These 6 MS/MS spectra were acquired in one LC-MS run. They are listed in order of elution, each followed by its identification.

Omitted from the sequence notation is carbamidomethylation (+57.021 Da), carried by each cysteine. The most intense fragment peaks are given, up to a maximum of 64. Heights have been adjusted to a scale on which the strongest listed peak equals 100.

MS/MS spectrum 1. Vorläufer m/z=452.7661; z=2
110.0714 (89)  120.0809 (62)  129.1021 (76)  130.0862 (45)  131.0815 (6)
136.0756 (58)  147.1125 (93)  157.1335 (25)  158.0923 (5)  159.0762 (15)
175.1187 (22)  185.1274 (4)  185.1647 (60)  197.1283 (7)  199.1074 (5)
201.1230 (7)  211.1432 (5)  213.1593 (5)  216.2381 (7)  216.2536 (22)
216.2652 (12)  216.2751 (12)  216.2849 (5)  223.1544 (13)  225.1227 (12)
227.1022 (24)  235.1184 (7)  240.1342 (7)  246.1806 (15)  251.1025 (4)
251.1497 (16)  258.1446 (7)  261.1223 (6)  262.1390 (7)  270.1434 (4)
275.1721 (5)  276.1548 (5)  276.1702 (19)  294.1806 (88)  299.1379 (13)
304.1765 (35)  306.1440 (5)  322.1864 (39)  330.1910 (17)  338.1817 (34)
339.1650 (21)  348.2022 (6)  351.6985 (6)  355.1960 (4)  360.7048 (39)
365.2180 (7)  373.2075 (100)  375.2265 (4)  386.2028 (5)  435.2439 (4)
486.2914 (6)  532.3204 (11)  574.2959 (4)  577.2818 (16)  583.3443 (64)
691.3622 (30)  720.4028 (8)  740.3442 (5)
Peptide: AIHPLPEK (0.99)
Mass error: -0.2 ppm
Fragment annotation: H immonium (110.0714) | y1-H2O (129.1021) | y1-NH3 (130.0862) | y1 (147.1125) | a2 (157.1335) | b2 (185.1274) | internal PE-CO (199.1074) | internal PL (211.1432) | internal IH-CO (223.1544) | internal PE (227.1022) | internal HP (235.1184) | internal IH (251.1497) | y2-H2O (258.1446) | y2 (276.1548) | b3-H2O (304.1765) | b3 (322.1864) | internal IHP (348.2022) | y6-H2O²⁺ (351.6985) | y3-H2O (355.1960) | y6²⁺ (360.7048) | y3 (373.2075) | y4 (486.2914) | b5 (532.3204) | y5 (583.3443) | y6 (720.4028)

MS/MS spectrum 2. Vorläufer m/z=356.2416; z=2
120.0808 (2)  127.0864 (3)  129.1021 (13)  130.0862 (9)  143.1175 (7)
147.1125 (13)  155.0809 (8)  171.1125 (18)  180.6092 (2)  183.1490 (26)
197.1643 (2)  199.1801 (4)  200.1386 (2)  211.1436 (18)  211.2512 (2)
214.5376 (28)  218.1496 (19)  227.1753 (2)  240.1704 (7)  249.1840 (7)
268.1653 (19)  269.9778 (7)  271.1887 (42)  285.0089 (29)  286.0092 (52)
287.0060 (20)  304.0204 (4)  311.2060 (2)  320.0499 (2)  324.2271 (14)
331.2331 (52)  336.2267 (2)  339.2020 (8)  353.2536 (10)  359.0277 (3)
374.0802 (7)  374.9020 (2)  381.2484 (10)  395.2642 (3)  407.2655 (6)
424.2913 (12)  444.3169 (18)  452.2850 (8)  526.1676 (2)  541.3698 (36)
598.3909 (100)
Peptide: IGPILAK (0.99)
Mass error: -0.6 ppm
Fragment annotation: internal GP-CO (127.0864) | y1-H2O (129.1021) | y1-NH3 (130.0862) | a2 (143.1175) | y1 (147.1125) | internal GP (155.0809) | b2 (171.1125) | internal PI-CO (183.1490) | internal IL-CO (199.1801) | y2-H2O (200.1386) | internal PI (211.1436) | y2 (218.1496) | internal IL (227.1753) | a3 (240.1704) | b3 (268.1653) | y5²⁺ (271.1887) | internal PIL (324.2271) | y3 (331.2331) | a4 (353.2536) | b4 (381.2484) | internal PILA (395.2642) | y4 (444.3169) | y5 (541.3698) | y6 (598.3909)

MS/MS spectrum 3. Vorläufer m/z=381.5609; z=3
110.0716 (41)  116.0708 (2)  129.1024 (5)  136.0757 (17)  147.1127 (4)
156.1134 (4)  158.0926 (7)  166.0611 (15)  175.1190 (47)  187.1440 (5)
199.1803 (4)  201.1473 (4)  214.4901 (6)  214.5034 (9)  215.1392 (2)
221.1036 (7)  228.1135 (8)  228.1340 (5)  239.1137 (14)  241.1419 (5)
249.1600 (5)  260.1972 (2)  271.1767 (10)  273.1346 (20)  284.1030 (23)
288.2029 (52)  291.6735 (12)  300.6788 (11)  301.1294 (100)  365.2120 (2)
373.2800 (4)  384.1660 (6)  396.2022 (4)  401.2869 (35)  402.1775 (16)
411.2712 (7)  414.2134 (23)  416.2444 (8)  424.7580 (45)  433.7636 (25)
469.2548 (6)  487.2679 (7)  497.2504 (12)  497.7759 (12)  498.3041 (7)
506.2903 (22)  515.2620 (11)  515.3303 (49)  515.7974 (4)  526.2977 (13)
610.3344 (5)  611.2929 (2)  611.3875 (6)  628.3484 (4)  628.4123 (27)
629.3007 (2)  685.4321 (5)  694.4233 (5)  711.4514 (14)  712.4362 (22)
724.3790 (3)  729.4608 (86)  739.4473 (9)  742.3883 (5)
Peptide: IYHTLNLIR (0.99)
Mass error: +0.1 ppm
Fragment annotation: H immonium (110.0716) | Y immonium (136.0757) | y1-NH3 (158.0926) | y1 (175.1190) | internal TL-CO (187.1440) | y3²⁺ (201.1473) | internal TL (215.1392) | internal HT-H2O (221.1036) | internal LN (228.1340) | internal HT (239.1137) | a2 (249.1600) | y2-NH3 (271.1767) | internal YH-CO (273.1346) | y2 (288.2029) | internal YH (301.1294) | internal YHT-H2O (384.1660) | b3-H2O (396.2022) | y3 (401.2869) | internal YHT (402.1775) | b3 (414.2134) | y7-H2O²⁺ (424.7580) | y7²⁺ (433.7636) | a4 (487.2679) | b4-H2O (497.2504) | y4-NH3 (498.3041) | y8-H2O²⁺ (506.2903) | b4 (515.2620) | y4 (515.3303) | b5-H2O (610.3344) | y5-NH3 (611.3875) | b5 (628.3484) | y5 (628.4123) | y6-H2O (711.4514) | y6-NH3 (712.4362) | b6-H2O (724.3790) | y6 (729.4608) | b6 (742.3883)

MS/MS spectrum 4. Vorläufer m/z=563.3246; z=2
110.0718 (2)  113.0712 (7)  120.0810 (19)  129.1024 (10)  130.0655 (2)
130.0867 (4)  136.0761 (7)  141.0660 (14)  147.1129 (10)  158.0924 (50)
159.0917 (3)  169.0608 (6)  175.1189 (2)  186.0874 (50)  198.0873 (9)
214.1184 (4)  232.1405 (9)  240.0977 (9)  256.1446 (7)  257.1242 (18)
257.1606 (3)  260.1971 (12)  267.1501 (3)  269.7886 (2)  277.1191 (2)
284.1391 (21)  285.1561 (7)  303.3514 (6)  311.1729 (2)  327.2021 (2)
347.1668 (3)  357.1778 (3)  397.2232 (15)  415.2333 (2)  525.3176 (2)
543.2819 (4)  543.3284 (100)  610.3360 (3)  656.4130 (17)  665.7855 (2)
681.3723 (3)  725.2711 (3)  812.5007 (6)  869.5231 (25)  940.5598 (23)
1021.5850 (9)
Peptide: NAAGGVIPWLK (0.99)
Mass error: +0.4 ppm
Fragment annotation: y1-H2O (129.1024) | y1-NH3 (130.0867) | y1 (147.1129) | a2 (158.0924) | W immonium (159.0917) | b2-NH3 (169.0608) | b2 (186.0874) | internal GGV (214.1184) | b3-NH3 (240.0977) | internal PW-CO (256.1446) | b3 (257.1242) | y2 (260.1971) | internal PW (284.1391) | internal AGGV (285.1561) | internal GGVI (327.2021) | internal IPW (397.2232) | y4-H2O (525.3176) | y4 (543.3284) | y5 (656.4130) | y7 (812.5007) | y8 (869.5231) | y9 (940.5598)

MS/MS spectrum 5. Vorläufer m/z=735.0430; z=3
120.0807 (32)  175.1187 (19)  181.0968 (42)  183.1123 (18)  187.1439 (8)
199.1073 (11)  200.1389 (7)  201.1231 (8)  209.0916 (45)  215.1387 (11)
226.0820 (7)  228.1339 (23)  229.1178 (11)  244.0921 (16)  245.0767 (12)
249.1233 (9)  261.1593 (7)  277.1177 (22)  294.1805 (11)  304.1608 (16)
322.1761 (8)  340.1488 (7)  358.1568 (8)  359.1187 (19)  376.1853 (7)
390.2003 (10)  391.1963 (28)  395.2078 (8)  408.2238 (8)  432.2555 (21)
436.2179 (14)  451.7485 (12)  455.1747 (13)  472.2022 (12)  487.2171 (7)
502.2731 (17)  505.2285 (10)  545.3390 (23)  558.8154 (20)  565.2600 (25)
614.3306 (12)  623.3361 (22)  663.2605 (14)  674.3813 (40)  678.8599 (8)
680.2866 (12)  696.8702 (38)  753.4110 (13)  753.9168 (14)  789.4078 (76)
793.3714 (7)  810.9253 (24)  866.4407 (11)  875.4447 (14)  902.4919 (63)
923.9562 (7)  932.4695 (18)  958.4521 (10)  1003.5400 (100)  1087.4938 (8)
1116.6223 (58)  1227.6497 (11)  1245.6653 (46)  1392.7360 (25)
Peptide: EPLNEDLFELTLDEIKER (0.99)
Mass error: +0.7 ppm
Fragment annotation: F immonium (120.0807) | y1 (175.1187) | internal LT-CO (187.1439) | a2 (199.1073) | internal LN-CO (200.1389) | internal DL-CO (201.1231) | b2-H2O (209.0916) | internal LT (215.1387) | internal NE-H2O (226.0820) | internal LN (228.1339) | internal DL (229.1178) | internal NE (244.0921) | internal ED (245.0767) | internal FE-CO (249.1233) | internal LF (261.1593) | internal FE (277.1177) | y2 (304.1608) | b3-H2O (322.1761) | internal NED (359.1187) | internal DLF (376.1853) | internal LFE (390.2003) | y6²⁺ (395.2078) | y3 (432.2555) | b4-H2O (436.2179) | y7²⁺ (451.7485) | internal LNED (472.2022) | y8²⁺ (502.2731) | internal EDLF (505.2285) | y4 (545.3390) | y9²⁺ (558.8154) | b5-H2O (565.2600) | y10-H2O²⁺ (614.3306) | y10²⁺ (623.3361) | y5 (674.3813) | b6-H2O (680.2866) | y11²⁺ (696.8702) | y12²⁺ (753.4110) | y12²⁺ 13C (753.9168) | y6 (789.4078) | b7-H2O (793.3714) | y13²⁺ (810.9253) | y14-H2O²⁺ (866.4407) | y14²⁺ (875.4447) | y7 (902.4919) | y15-NH3²⁺ (923.9562) | y15²⁺ (932.4695) | b8 (958.4521) | y8 (1003.5400) | b9 (1087.4938) | y9 (1116.6223) | y10-H2O (1227.6497) | y10 (1245.6653) | y11 (1392.7360)

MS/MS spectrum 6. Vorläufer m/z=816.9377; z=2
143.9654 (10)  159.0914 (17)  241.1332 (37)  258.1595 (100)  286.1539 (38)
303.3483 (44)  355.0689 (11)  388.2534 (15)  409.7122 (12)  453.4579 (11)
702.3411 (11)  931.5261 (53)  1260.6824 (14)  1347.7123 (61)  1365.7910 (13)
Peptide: WVSSEIIAMIDAAVK (0.90)
Mass error: +1.0 ppm
Fragment annotation: W immonium (159.0914) | a2 (258.1595) | b2 (286.1539) | y4 (388.2534) | b6 (702.3411) | y9 (931.5261) | y12 (1260.6824) | y13 (1347.7123)

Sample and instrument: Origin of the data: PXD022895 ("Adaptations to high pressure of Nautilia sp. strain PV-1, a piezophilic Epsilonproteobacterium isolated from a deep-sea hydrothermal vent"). The origin of the sample is Nautilia sp. PV-1. Cells lysed in Laemmli buffer with sonication and urea, SDS-PAGE gel bands trypsin-digested, peptides desalted on a precolumn and separated on a 75 µm nano column; label-free spectral counting on Q Exactive HF with nanoelectrospray. The sample: strain: PV-1; material: cells; genome: NZ_CP026530. Protein digestion was performed with trypsin. Instrument of acquisition: Q Exactive HF.